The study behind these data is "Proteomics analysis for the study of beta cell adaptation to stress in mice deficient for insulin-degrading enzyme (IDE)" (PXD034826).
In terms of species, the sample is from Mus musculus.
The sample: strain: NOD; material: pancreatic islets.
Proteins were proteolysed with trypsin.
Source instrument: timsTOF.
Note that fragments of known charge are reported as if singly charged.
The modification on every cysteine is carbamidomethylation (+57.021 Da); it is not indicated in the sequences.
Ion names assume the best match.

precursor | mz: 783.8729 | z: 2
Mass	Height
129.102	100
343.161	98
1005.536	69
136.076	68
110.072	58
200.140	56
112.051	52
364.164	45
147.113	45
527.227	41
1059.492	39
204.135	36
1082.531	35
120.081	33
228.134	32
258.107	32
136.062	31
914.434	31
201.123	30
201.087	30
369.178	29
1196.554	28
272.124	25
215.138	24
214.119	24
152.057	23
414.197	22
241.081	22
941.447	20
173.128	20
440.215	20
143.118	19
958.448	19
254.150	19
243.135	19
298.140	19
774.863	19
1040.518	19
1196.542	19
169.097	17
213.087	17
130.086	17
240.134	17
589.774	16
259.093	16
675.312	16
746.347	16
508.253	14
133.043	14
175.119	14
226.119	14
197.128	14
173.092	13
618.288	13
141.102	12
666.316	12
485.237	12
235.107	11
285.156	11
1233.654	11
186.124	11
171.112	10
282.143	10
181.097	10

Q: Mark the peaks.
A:
147.11	y1 +K
204.14	y2 +G
364.16	y3 +C
527.23	y4 +Y
958.45	y8
1059.49	y9 +T
1196.55	y10 +H
201.09	b2 +AE
258.11	b3 +G
508.25	b5 +IH
666.32	b7 +TG
941.45	b9 +QF
1040.52	b10 +V
129.10	y1-H2O
130.09	y1-NH3
186.12	y2-H2O
589.77	y10-H2O²⁺
675.31	y12-NH3²⁺
173.09	a2
774.86	precursor-H2O²⁺
110.07	imm H
120.08	imm F
133.04	imm C(cam)
136.08	imm Y

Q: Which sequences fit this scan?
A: {"AEGIHTGQFVYCGK": "secure, 99%"}

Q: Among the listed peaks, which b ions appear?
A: b2, b3, b5, b7, b9 and b10.